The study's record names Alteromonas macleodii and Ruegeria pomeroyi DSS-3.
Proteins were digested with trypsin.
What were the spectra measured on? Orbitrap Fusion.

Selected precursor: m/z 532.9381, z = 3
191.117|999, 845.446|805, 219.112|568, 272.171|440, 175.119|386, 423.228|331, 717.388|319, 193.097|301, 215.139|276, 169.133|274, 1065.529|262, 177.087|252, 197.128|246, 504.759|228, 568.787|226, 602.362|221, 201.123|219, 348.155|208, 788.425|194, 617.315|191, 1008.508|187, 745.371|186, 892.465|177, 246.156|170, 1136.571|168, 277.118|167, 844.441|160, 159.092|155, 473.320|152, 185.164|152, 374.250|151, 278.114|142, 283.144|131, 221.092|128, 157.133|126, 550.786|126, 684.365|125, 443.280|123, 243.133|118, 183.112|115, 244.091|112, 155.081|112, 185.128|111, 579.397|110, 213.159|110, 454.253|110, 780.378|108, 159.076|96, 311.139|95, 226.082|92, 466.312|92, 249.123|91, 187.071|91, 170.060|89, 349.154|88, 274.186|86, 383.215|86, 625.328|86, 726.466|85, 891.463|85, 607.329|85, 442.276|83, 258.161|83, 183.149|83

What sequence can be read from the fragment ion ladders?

A precursor at m/z 532.9381 with charge 3+ means a neutral mass of 1595.792 Da.

y ladder from the C-terminus, baseline water + proton = 19.018:
y1 175.119: +156.101 = R
y2 246.156: +71.037 = A
y3 374.250: +128.094 = K
y4 473.320: +99.070 = V
y5 602.362: +129.042 = E
y6 717.388: +115.026 = D
y7 788.425: +71.037 = A
y8 845.446: +57.021 = G
y9 1008.508: +163.062 = Y
y10 1065.529: +57.021 = G
y11 1136.571: +71.042 = A
Spacing between the final y ion and MH+: 460.23 = a gap (residues unknown)

b series, N-terminal end first, starting from the mass of a proton (1.007):
b2 219.112: +218.105 = a gap (could be A + F, in either order)
b3 348.155: +129.043 = E

Between the cleavages of b 348.155 and y 1136.571, by the precursor mass: 113.08 = L/I

Reading, N- to C-terminus: [gap 218.105]ELAGYGADEVKAR (unresolved stretches are given as masses). Each L may be isoleucine.

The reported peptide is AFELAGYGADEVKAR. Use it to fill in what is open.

- AF: calculated 218.106, observed 218.105
The whole peptide comes to 1595.794 Da, against 1595.792 measured.

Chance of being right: 99%
Peak identities:
a2	191.117
y8	845.446
b2	219.112
y1	175.119
y8^2	423.228
y6	717.388
int GY-CO	193.097
int EL-CO	215.139
y10	1065.529
y9^2	504.759
y11^2	568.787
y5	602.362
b3	348.155
y7	788.425
y9	1008.508
y2	246.156
y11	1136.571
int FE	277.118
y4	473.320
y3	374.250
int GYG	278.114
int GY	221.092
int LA-CO	157.133
int EL	243.133
int LA	185.128
int AD-CO	159.076
int FE-CO	249.123
int AD	187.071
y12^2	625.328
Probable second peptide in the scan: ENPVFYVQYAHAR [z=3] - b2 244.091, y3 383.215, y4 454.253, y5 617.315, y6 745.371, y7 844.441